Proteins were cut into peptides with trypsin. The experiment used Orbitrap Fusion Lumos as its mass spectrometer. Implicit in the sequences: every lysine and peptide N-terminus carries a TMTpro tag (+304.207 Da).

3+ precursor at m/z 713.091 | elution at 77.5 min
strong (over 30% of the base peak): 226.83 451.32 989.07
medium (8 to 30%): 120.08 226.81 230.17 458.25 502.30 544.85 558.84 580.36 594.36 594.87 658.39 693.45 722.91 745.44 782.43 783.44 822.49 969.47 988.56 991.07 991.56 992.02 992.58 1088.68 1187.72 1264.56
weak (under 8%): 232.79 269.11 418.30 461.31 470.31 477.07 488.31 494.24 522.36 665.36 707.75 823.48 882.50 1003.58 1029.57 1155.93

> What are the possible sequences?
1. RPQLGFIAQELEK - secure

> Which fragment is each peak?
immonium F = 120.08; y1 = 451.32; b1 = 461.31; b6^2 = 502.30; b7^2 = 558.84; y2 = 580.36; b8^2 = 594.36; b8^2 iso1 = 594.87; b9^2 = 658.39; y3 = 693.45; b10^2 = 722.91; y4 = 822.49; b6 = 1003.58; b8 = 1187.72

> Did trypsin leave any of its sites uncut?
Zero.